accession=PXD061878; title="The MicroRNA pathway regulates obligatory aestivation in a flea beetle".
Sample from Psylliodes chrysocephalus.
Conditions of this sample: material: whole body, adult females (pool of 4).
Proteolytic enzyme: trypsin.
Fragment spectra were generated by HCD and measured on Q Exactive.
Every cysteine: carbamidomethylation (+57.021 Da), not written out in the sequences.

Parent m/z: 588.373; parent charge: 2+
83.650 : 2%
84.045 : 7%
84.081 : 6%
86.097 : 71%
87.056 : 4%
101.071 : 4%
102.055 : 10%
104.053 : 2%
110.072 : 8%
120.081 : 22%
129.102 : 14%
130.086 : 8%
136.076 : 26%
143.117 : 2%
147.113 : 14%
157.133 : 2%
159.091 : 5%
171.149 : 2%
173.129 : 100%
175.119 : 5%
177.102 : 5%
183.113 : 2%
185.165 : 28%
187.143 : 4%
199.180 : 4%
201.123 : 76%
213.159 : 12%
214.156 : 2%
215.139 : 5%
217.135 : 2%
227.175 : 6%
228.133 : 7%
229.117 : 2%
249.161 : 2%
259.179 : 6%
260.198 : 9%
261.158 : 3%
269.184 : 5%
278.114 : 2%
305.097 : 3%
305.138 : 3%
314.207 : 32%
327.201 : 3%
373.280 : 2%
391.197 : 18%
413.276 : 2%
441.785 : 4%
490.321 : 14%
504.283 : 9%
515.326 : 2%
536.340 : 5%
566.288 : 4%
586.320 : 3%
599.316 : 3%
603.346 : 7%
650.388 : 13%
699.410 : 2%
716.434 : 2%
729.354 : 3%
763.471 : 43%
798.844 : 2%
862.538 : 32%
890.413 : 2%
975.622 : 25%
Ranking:
1. SLLVLNYLIK 99%
Mods: none
Formula: C57H98N12O14
Backbone bonds with an ion: 8 of 9
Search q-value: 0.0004
Measured neutral mass: 1174.731 Da
Fragment ions: 84.081 K-NH3 immonium | 86.097 L/I immonium | 87.056 N immonium | 129.102 y(1)-H2O | 130.086 y(1)-NH3 | 136.076 Y immonium | 147.113 y(1) | 173.129 a(2) | 183.113 b(2)-H2O | 185.165 int LV-CO | 199.180 int LL-CO | 201.123 b(2) | 213.159 int LV | 227.175 int LL | 228.133 int LN | 260.198 y(2) | 278.114 int NY | 314.207 b(3) | 327.201 int VLN | 373.280 y(3) | 391.197 int LNY | 413.276 b(4) | 504.283 int LNYL | 536.340 y(4) | 650.388 y(5) | 763.471 y(6) | 862.538 y(7) | 975.622 y(8)